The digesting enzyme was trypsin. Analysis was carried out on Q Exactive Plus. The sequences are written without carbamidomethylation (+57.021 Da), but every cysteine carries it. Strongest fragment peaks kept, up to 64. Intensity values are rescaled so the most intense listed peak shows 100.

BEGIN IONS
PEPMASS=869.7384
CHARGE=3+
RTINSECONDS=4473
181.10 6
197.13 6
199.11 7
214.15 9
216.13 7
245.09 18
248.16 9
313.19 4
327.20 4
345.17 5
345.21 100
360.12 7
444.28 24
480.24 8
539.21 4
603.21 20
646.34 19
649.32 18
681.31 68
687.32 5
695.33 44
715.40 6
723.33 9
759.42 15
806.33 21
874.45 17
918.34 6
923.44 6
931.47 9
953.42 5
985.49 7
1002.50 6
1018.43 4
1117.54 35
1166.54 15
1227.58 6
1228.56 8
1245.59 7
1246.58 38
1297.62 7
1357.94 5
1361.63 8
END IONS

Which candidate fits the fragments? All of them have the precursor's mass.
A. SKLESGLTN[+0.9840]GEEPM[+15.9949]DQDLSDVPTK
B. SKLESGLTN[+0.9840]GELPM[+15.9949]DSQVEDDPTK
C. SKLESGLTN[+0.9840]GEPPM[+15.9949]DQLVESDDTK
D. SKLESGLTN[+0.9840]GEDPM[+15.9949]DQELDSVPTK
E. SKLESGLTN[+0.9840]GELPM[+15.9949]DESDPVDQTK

(A)
For the b and y ions, the match counts are 14 for A, 6 for B, 5 for C, 9 for D and 5 for E.

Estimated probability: 85%
Not ruled out: SKLESGLTN[+0.9840]GEEP[+15.9949]MDQDLSDVPTK 10%
Interpreted peaks under the best match:
345.21	y3
681.31	y12++
1246.58	b12
1117.54	b11
444.28	y4
603.21	internal PM[+15.9949]DQD
646.34	y6
649.32	y12-CH4SO++
245.09	internal PM[+15.9949]
874.45	y8
759.42	y7
931.47	b9
248.16	y2
1361.63	y12
1228.56	b12-H2O
1297.62	y12-CH4SO
216.13	b2
199.11	b2-NH3
360.12	internal PM[+15.9949]D
985.49	y9-NH3
197.13	internal VP
1002.50	y9
715.40	b7
327.20	y3-H2O